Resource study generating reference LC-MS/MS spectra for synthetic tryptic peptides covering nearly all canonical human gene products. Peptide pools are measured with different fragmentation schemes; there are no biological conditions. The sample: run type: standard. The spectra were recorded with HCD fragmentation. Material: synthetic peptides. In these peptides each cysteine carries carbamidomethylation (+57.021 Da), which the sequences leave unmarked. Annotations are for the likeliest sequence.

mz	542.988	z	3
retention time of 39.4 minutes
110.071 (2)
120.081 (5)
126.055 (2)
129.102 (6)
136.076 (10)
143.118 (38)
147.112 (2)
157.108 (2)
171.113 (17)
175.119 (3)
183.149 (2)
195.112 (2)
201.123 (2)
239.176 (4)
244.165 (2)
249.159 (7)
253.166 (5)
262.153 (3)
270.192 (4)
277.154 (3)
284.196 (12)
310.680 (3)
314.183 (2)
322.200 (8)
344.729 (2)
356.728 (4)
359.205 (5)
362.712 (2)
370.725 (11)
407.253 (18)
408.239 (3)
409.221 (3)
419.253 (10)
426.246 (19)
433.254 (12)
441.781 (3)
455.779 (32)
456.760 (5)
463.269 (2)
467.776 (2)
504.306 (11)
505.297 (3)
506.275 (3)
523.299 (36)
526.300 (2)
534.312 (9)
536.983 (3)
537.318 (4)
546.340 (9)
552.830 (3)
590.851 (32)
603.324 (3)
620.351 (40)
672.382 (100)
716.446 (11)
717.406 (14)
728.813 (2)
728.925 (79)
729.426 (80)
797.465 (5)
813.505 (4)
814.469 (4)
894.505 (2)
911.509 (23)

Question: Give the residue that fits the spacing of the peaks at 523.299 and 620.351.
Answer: Taking the difference yields 97.052, in agreement with proline (P), residue mass 97.053.

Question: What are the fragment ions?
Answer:
175.119: y1+
426.246: y4+
523.299: y5+
262.153: y5++
620.351: y6+
310.680: y6++
717.406: y7+
359.205: y7++
911.509: y9+
534.312: y10++
590.851: y11++
672.382: y12++
728.925: y13++
171.113: b2+
284.196: b3+
716.446: b6+
813.505: b7+
407.253: b7++
455.779: b8++
504.306: b9++
552.830: b10++
157.108: y1-H2O+
409.221: y4-NH3+
506.275: y5-NH3+
603.324: y6-NH3+
143.118: a2+
536.983: parent-H2O+++
195.112: internal-PP
249.159: internal-LY-CO
270.192: internal-LR
277.154: internal-LY
433.254: internal-YLR
546.340: internal-LYLR
136.076: immonium Y
537.318: parent-H2O+++ M+1
729.426: y13++ M+1

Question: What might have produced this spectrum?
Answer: GLLYLRPPPPPPGPR
Certainty: 0.99

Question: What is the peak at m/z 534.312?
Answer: For m/z 534.312, the assignment is y10++: the last 10 residues (RPPPPPPGPR), charge 2+.

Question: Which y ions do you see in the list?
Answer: y1, y4, y5, y6, y7, y9, y10, y11, y12 and y13.

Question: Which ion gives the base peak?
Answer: m/z 672.382, ion y12++, the last 12 residues (YLRPPPPPPGPR), charge 2+.

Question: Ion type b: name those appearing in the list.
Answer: b2, b3, b6, b7, b8, b9 and b10.